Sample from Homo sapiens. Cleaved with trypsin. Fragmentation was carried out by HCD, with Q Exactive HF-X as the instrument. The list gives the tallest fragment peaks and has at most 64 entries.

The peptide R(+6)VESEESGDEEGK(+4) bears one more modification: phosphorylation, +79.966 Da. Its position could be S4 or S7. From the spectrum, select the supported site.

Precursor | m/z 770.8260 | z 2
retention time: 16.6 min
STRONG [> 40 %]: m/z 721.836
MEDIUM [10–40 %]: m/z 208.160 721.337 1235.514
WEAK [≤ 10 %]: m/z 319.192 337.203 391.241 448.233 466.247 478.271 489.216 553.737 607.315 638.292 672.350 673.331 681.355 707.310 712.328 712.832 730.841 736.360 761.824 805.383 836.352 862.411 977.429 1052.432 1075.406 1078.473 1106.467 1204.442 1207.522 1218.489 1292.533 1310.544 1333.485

The modified residue is S7: R(+6)VESEES(ph)GDEEGK(+4). Checked against b4 at 478.271, b5 at 607.315 and b6 at 736.360: S7 fits, no fit for S4.

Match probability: 99%
Interpreted peaks: 208.16 y2, 319.19 y3-H2O, 337.20 y3, 391.24 b3, 448.23 y4-H2O, 466.25 y4, 478.27 b4, 489.22 b9-H3PO4^2, 553.74 b10-H3PO4^2, 607.32 b5, 638.29 y6, 707.31 y7-H3PO4, 721.84 p-H3PO4^2, 736.36 b6, 761.82 p-H2O^2, 805.38 b7-H3PO4, 836.35 y8-H3PO4, 862.41 b8-H3PO4, 977.43 b9-H3PO4, 1052.43 y10-H3PO4, 1075.41 b9, 1106.47 b10-H3PO4, 1204.44 b10, 1235.51 b11-H3PO4, 1292.53 b12-H3PO4, 1333.49 b11